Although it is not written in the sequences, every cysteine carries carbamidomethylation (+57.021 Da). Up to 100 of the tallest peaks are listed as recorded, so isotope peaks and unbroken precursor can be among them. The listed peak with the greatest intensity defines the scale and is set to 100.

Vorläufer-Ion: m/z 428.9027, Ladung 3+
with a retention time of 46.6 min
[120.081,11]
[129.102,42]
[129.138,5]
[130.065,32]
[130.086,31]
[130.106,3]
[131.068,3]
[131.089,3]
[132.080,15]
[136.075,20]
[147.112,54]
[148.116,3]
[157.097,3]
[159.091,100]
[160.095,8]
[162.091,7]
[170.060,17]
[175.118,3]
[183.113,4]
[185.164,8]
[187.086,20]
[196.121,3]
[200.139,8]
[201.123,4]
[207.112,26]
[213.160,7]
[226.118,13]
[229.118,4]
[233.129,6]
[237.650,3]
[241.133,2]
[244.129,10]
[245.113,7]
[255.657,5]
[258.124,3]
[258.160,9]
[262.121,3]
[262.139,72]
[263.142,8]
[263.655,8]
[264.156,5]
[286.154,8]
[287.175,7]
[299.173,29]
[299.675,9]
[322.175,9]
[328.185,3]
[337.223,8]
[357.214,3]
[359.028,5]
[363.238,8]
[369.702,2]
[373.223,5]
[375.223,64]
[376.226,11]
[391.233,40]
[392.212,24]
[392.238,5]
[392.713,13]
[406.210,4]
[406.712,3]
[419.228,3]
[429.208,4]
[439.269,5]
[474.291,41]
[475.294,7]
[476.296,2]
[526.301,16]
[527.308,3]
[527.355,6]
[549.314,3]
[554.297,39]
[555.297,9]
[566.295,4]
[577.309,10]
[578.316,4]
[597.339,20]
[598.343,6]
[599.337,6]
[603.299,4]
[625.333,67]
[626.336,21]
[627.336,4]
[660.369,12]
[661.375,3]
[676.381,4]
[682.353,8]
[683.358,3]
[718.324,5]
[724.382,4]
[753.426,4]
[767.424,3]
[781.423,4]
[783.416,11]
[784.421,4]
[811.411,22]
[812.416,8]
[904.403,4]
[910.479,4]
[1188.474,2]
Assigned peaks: 147.112 = y1 +K, 262.139 = y2 +D, 375.223 = y3 +I, 474.291 = y4 +V, 237.650 = y4^2+, 419.228 = y7^2+ +HPE, 200.139 = b2 +KA, 811.411 = b7, 406.210 = b7^2+, 910.479 = b8 +V, 129.102 = y1-H2O, 130.086 = y1-NH3, 244.129 = y2-H2O, 245.113 = y2-NH3, 357.214 = y3-H2O, 183.113 = b2-NH3, 783.416 = a7, 328.185 = internal VID, 120.081 = imm F, 131.089 = y1-NH3 M+1, 148.116 = y1 M+1, 263.142 = y2 M+1, 376.226 = y3 M+1, 406.712 = b7^2+ M+1, 475.294 = y4 M+1, 476.296 = y4 M+2, 784.421 = a7 M+1, 812.416 = b7 M+1
Candidate sequences: {"KAFTHPEVIDK": 0.99}
Modified residues: none
Formula: C59H93N15O17
Theoretical neutral mass: 1283.6874 Da
Mass error: -0.9 ppm
Residues whose order the peaks leave open: K1-A2, F3-T4, H5-E7

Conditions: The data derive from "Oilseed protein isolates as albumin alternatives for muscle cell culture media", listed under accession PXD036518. Sample details: organism: Brassica napus; material: rapeseed protein isolate; extract: alkaline extraction, acid precipitation, soluble at pH 7.2, ultrafiltration 3 kDa. Enzyme used for proteolysis: trypsin. Instrument and fragmentation method: Orbitrap Exploris 480, HCD.